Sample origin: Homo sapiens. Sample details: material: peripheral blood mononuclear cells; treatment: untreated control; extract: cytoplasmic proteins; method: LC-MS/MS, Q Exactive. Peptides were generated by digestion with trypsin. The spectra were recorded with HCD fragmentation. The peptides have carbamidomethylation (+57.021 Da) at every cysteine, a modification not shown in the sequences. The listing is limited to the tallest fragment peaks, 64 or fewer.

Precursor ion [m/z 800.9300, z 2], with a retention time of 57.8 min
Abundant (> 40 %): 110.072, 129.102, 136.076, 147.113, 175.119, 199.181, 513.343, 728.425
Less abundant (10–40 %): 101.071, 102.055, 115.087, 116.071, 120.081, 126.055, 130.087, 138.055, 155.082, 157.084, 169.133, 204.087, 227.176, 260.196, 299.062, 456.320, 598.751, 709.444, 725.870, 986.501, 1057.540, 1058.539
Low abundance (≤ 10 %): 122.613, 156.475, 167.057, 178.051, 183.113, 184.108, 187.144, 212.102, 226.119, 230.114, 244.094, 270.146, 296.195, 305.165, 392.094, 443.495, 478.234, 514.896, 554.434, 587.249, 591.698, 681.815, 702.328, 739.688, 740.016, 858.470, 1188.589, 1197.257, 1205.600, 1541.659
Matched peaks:
  147.113 y1 +K
  260.196 y2 +L
  456.320 y4 +PV
  513.343 y5 +G
  728.425 y7 +SQ
  986.501 y9 +EE
  1057.540 y10 +A
  227.176 b2 +LL
  129.102 y1-H2O
  130.087 y1-NH3
  296.195 b3-H2O
  199.181 a2
  101.071 immonium Q
  102.055 immonium E
  1058.539 y10 iso1
Top hit: LLSTQAEESQGPVLK at M+1
P(correct): 0.75
Also possible: LLSTQ[Deamidated]AEESQGPVLK - 0.15
A deamidated peptide is hard to tell from a heavier isotope of the unmodified one.
Observed mass: 1599.845 Da (M+1 peak)